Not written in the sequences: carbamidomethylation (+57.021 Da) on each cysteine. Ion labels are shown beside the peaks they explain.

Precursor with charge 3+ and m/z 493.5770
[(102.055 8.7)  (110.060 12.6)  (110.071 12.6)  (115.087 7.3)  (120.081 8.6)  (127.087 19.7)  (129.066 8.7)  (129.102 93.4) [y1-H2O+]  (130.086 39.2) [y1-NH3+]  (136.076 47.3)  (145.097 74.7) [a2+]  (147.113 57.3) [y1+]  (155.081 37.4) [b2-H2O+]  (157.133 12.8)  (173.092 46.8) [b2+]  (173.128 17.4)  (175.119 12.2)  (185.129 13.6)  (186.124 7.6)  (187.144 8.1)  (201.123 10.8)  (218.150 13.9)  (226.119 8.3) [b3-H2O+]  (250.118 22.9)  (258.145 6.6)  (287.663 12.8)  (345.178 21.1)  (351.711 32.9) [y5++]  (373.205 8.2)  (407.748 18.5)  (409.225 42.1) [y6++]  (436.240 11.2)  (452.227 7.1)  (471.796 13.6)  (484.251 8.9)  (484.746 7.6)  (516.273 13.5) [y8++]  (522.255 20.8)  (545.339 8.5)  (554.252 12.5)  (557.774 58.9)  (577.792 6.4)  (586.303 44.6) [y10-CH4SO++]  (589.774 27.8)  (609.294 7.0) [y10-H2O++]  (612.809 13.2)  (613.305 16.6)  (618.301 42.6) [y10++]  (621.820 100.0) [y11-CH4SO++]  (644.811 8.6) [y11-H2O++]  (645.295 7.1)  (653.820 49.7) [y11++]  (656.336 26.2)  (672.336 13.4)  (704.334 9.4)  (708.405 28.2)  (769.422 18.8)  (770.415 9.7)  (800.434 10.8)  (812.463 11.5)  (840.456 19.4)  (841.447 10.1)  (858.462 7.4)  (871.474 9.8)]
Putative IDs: {"ATAGM(+15.99)VN(+0.98)DRGWRK": "98%"}
Modifications: oxidation on M5 and deamidation on N7 | Molecular formula: C61H99N21O20S | Theoretical neutral mass: 1477.7096 Da | Mass error: -0.3 ppm | Matched intensity: 50% | Neutral mass: 1477.709 Da

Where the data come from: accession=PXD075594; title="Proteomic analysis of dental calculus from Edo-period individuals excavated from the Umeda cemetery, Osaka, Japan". Sample details: organism: Homo sapiens; material: dental calculus (archaeological). Enzymatic digestion was performed using trypsin. Fragment spectra were generated by HCD and measured on Q Exactive Plus.